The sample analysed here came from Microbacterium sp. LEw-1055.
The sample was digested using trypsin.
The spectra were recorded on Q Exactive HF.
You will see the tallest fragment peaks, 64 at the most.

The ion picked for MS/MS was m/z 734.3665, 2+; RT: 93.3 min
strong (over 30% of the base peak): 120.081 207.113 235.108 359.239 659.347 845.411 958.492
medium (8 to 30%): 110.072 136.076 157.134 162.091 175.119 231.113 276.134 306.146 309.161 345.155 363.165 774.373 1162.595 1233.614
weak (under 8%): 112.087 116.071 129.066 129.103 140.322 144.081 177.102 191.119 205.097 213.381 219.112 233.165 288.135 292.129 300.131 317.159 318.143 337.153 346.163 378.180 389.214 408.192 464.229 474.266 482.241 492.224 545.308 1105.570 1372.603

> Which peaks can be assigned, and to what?
175.119 is y1 | 359.239 is y3 | 474.266 is y4 | 545.308 is y5 | 659.347 is y6 | 774.373 is y7 | 845.411 is y8 | 958.492 is y9 | 1105.570 is y10 | 1162.595 is y11 | 1233.614 is y12 | 235.108 is b2 | 306.146 is b3 | 363.165 is b4 | 288.135 is b3-H2O | 345.155 is b4-H2O | 492.224 is b5-H2O | 207.113 is a2 | 129.066 is internal AG | 177.102 is internal GF-CO | 191.119 is internal FA-CO | 205.097 is internal GF | 219.112 is internal FA | 276.134 is internal FAG | 112.087 is imm R-NH3 | 120.081 is imm F

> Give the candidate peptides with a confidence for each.
SFAGFLADNADALR
Confidence: 99%
Alternative assignments: none close

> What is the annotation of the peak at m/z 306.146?
The signal at m/z 306.146 corresponds to b3, namely the first 3 residues (SFA), charge 1+.